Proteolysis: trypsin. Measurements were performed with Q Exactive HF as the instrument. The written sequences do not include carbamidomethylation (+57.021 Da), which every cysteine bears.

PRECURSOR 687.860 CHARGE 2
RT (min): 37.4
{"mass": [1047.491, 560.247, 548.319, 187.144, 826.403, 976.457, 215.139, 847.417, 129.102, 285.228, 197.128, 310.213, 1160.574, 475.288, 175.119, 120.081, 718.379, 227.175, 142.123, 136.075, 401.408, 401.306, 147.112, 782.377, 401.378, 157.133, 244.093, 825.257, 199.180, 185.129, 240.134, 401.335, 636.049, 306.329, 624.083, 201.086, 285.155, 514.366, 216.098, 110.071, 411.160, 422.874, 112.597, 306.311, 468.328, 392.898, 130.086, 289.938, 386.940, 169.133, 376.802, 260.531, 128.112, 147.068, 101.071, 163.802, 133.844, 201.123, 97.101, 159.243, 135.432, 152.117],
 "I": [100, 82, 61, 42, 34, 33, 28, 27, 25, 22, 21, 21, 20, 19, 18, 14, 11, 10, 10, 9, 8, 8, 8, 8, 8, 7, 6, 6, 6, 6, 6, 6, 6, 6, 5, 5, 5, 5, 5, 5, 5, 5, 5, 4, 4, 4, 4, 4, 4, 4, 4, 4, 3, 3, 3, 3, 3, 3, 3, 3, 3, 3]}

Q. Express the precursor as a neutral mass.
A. Result 1373.705 Da; calc: (m/z − 1.00728) × 2.

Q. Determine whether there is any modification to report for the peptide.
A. None to report.

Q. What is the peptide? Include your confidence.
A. ITIAEENETNIK, 0.99

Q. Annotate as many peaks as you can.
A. 129.10 is y1-H2O; 130.09 is y1-NH3; 147.11 is y1; 157.13 is internal IA-CO; 185.13 is internal IA; 187.14 is a2; 197.13 is b2-H2O; 201.09 is internal AE; 215.14 is b2; 216.10 is internal TN; 244.09 is internal EN; 310.21 is b3-H2O; 475.29 is y4; 718.38 is y6; 847.42 is y7; 976.46 is y8; 1047.49 is y9; 1160.57 is y10

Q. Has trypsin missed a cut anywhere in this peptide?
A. There are none.